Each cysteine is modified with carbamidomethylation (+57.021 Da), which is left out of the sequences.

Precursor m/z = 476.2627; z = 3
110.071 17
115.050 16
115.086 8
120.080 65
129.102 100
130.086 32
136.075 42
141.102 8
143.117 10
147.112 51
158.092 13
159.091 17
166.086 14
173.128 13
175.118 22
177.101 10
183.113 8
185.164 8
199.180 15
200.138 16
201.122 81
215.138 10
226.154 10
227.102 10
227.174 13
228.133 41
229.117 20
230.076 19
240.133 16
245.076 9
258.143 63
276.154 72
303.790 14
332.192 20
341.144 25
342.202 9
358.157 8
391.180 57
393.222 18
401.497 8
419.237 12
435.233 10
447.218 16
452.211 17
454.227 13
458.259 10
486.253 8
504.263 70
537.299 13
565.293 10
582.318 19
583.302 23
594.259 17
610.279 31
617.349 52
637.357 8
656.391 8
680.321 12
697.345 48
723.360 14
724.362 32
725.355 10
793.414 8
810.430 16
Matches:
1. DLKPENLLIDEK, probability 0.95
Modifications: none
Precursor error: -3.7 ppm
Bond coverage: 8 of 11
Observed mass: 1425.766 Da
Peak labels: {"129.102": "y1-H2O", "130.086": "y1-NH3", "147.112": "y1", "199.180": "internal-LL-CO", "200.138": "internal-NL-CO", "201.122": "a2", "226.154": "internal-KP", "227.102": "internal-PE", "227.174": "internal-LL", "228.133": "internal-NL", "229.117": "b2", "245.076": "internal-DE", "258.143": "y2-H2O", "276.154": "y2", "341.144": "internal-PEN", "342.202": "internal-LID", "358.157": "internal-IDE", "391.180": "y3", "454.227": "internal-PENL", "486.253": "y4-H2O", "504.263": "y4", "565.293": "b5-H2O", "583.302": "b5", "617.349": "y5", "680.321": "b6-NH3", "697.345": "b6", "810.430": "b7"}

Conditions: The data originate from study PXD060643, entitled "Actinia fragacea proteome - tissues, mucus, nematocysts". Species sampled: Actinia fragacea. The protein sample was treated with trypsin for digestion. Instrument: Q Exactive HF; fragmentation: HCD.